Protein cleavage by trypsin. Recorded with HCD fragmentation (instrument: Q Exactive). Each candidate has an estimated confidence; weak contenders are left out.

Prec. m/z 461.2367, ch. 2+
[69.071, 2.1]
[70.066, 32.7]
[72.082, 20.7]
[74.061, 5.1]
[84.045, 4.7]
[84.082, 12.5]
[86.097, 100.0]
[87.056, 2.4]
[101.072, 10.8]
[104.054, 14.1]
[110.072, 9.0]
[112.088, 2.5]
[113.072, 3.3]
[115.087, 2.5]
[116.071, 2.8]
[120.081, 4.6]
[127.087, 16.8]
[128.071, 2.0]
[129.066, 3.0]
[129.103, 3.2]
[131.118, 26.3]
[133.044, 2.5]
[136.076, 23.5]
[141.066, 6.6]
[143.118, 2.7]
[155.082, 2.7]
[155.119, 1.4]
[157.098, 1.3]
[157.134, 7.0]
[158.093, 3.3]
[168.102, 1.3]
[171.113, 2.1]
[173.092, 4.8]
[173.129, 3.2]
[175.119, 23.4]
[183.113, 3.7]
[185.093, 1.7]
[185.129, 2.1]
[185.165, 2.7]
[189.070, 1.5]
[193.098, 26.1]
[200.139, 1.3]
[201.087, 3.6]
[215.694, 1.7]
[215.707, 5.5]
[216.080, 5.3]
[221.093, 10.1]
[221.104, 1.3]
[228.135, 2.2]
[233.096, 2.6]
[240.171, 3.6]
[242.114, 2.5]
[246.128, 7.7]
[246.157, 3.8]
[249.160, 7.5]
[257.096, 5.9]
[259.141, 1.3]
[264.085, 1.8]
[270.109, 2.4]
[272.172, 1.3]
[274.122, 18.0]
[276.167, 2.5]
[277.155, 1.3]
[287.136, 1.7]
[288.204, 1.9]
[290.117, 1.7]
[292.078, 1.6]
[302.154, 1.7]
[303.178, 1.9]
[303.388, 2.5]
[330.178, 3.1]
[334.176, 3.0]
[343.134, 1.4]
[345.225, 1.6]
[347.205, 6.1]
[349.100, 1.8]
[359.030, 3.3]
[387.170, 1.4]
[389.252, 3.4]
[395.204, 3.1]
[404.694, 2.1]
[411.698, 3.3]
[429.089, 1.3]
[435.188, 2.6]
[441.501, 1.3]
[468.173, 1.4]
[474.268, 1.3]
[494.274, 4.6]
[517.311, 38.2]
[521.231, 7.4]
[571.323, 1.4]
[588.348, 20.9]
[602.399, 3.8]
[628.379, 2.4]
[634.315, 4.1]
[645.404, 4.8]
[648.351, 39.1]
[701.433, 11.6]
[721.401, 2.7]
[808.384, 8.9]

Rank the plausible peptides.
1. LC[Carbamidomethyl]MGIATR (confident)

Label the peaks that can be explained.
y1+ +R 175.119, y2+ +T 276.167, y3+ +A 347.205, y5+ +GI 517.311, y6+ +M 648.351, y7+ +C[Carbamidomethyl] 808.384, y7++ 404.694, b2+ +LC[Carbamidomethyl] 274.122, y1-NH3+ 158.093, y2-NH3+ 259.141, y3-NH3+ 330.178, a2+ 246.128, MGI internal 302.154, C[Carbamidomethyl]MG internal 349.100, imm(T) 74.061, imm(L/I) 86.097, imm(M) 104.054, imm(R-NH3) 112.088, imm(C(cam)) 133.044

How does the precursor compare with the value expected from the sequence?
Compared with the calculated m/z (461.2359), the error amounts to +1.8 ppm.